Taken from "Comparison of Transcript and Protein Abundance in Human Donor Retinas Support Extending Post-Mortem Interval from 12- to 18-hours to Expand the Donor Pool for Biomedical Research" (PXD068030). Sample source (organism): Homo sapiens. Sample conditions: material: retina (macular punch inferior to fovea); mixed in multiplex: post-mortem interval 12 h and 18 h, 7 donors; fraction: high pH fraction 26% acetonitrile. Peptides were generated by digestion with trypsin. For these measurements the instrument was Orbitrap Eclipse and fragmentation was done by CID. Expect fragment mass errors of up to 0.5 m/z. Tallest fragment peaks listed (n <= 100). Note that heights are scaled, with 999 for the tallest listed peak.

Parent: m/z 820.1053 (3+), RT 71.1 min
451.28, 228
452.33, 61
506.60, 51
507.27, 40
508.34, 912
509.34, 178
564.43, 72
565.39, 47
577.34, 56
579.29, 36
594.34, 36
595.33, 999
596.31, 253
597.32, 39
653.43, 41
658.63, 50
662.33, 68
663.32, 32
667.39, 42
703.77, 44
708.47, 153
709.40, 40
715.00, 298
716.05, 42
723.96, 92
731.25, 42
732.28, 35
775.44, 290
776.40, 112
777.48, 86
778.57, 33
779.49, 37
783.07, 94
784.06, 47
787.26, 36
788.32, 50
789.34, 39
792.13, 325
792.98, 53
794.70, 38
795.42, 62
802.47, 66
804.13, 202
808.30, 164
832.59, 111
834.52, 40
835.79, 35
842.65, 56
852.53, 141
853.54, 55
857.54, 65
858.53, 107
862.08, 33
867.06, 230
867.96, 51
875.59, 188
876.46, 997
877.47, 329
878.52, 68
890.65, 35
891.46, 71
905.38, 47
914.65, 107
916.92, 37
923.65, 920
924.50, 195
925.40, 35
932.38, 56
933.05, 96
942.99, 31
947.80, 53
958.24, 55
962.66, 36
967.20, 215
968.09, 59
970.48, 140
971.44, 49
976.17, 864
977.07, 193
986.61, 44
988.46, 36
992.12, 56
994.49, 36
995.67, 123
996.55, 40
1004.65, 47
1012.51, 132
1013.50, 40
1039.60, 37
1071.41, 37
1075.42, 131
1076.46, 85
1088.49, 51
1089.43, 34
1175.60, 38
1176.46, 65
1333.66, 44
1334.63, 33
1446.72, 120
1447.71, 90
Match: [TMTpro]-DLELTPN[Deamidated]SGTLC[Carbamidomethyl]GSLSGK[TMTpro]
Reliability: probable
Lower-ranked matches: none in contention
Mods: a TMTpro tag on the N-terminus, deamidation on N7, carbamidomethylation on C12 and a TMTpro tag on K18; Monoisotopic mass: 2457.2918 Da; Precursor error: +0.9 ppm; Backbone bonds with an ion: 13 of 17; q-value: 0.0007; Protein's organism: Homo sapiens; Order not shown by the fragments: D1-E3, P6-N7, G9-T10
Identified fragments:
451.28 → y1
452.33 → y1 M+1
508.34 → y2
509.34 → y2 M+1
577.34 → y3-H2O
595.33 → y3
596.31 → y3 M+1
662.33 → b3
663.32 → b3 M+1
708.47 → y4
709.40 → y4 M+1
715.00 → b11-H2O^2
723.96 → b11^2
775.44 → b4
776.40 → b4 M+1
783.07 → y13-H2O^2
792.13 → y13^2
804.13 → b12^2
832.59 → b13^2
834.52 → y6-H2O
852.53 → y6
853.54 → y6 M+1
858.53 → b5-H2O
867.06 → b14-H2O^2
876.46 → b5
877.47 → b5 M+1
923.65 → b15-H2O^2
967.20 → b16-H2O^2
976.17 → b16^2
994.49 → y7-H2O
995.67 → b17-H2O^2
1012.51 → y7
1013.50 → y7 M+1
1088.49 → b7
1089.43 → b7 M+1
1175.60 → b8
1333.66 → b10
1334.63 → b10 M+1
1446.72 → b11
1447.71 → b11 M+1